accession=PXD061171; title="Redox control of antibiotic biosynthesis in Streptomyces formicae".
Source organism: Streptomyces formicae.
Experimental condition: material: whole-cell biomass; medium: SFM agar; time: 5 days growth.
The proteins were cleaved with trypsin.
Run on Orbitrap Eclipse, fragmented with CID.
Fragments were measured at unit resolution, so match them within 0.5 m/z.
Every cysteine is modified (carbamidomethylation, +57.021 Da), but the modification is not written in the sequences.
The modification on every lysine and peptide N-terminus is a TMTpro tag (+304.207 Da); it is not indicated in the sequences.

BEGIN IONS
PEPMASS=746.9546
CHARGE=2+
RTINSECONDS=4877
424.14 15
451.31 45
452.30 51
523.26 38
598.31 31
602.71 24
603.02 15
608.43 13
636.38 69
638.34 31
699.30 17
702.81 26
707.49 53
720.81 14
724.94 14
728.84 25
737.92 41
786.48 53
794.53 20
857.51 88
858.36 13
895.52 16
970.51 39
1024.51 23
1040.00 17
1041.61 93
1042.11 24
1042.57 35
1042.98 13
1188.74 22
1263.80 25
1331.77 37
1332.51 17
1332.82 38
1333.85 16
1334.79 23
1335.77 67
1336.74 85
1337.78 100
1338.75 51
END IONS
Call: FAIASTFK [99%]
Formula: C59[13C]14H115N11[15N]4O17 | Calculated mass: 1491.8946 Da | Precursor mass error: +0.0 ppm | Explained intensity: 50% | Bond coverage: 7 of 7 | Protein: Beta-lactamase (KY5_5681c, A0A291QG68) | Residues: 78-85 | Species: Streptomyces formicae | Neutral mass: 1491.895 Da
Peak annotations: 424.14 a1, 451.31 y1, 452.30 b1, 523.26 b2, 598.31 y2, 608.43 a3, 636.38 b3, 699.30 y3, 707.49 b4, 737.92 precursor-H2O 2+, 786.48 y4, 794.53 b5, 857.51 y5, 858.36 y5 isotope, 895.52 b6, 970.51 y6, 1024.51 b7-H2O or y7-NH3, 1041.61 y7